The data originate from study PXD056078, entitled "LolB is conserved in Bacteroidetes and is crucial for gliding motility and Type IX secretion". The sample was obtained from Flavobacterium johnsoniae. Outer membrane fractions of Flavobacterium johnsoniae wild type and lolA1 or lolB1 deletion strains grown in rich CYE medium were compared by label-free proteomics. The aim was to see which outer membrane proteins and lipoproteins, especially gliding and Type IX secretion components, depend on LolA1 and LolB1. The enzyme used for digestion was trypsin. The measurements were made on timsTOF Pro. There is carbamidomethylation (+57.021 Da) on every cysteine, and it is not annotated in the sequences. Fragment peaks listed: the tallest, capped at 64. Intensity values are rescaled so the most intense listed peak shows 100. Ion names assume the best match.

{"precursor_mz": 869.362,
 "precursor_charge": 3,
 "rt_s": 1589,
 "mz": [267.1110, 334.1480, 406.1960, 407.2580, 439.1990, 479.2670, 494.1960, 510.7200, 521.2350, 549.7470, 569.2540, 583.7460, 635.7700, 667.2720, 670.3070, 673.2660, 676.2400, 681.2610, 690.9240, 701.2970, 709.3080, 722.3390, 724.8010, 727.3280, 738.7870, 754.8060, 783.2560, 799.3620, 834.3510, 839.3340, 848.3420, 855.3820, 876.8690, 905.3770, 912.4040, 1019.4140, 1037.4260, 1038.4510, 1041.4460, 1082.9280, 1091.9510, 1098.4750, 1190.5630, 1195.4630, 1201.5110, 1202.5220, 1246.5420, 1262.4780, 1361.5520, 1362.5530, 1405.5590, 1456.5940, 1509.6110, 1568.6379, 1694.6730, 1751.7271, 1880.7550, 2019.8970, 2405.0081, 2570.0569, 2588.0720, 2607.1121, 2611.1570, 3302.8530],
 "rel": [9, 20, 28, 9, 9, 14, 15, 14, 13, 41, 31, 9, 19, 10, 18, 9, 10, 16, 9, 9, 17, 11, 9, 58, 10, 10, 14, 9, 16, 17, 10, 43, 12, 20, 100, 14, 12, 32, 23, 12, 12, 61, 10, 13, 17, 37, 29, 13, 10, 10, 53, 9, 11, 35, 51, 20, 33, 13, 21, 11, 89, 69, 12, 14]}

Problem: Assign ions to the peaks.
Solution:
  267.11 b2
  406.20 y4
  479.27 b4
  510.72 b9-18^2+
  521.24 y11^2+
  549.75 y12^2+
  569.25 y5
  670.31 y6
  709.31 y7-18
  722.34 b6
  727.33 y7
  754.81 b12^2+
  839.33 b14-17^2+
  855.38 y9
  912.40 y10
  1019.41 b19^2+
  1038.45 b9
  1041.45 y11
  1091.95 b20-18^2+
  1098.48 y12
  1201.51 b10
  1361.55 b11
  1362.55 b11 M+1
  1405.56 y14
  1568.64 y15
  1694.67 b14
  1751.73 b15

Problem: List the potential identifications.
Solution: EHIVNEDSNYCFGEGGAGTYSDGK
How sure: 99%

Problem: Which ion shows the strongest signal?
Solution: The ion y10 gives the peak at m/z 912.4040; it corresponds to the last 10 residues (GGAGTYSDGK), charge 1+.